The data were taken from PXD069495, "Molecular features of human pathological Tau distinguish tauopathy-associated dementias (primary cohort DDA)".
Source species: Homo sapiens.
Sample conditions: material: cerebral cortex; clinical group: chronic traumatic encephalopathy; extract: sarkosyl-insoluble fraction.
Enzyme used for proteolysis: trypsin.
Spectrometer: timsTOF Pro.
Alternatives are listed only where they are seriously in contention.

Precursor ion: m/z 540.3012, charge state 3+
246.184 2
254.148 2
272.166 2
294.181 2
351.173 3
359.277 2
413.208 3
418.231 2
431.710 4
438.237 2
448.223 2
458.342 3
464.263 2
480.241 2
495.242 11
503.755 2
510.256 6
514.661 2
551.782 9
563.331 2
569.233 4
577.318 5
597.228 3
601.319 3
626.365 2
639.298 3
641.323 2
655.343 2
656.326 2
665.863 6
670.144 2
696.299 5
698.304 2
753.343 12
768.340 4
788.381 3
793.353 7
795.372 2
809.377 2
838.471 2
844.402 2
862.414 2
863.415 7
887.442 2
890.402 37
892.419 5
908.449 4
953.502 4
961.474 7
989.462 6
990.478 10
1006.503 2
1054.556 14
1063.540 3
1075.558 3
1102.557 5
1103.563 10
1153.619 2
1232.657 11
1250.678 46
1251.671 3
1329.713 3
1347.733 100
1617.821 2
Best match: TGLPPVTDENHVIVK
Reliability: 99%
Modified residues: none; Elemental formula: C72H119N19O23; Share of listed intensity explained: 51%; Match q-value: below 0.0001; Source protein: Microtubule-associated protein 2 (MAP2, P11137); Protein positions: 845-859; Stretches of unproven order: T1-L3, E9-H11, V12-I13, V14-K15
Peak labels: 246.184 = y2, 254.148 = b3-H2O, 294.181 = internal PPV, 413.208 = internal PVTD, 458.342 = y4, 464.263 = internal NHVI, 510.256 = internal PPVTD, 577.318 = y10++, 639.298 = internal PPVTDE, 665.863 = y12-NH3++, 838.471 = y7, 953.502 = y8, 1006.503 = b10-H2O, 1054.556 = y9, 1153.619 = y10, 1232.657 = y11-H2O, 1250.678 = y11, 1329.713 = y12-H2O, 1347.733 = y12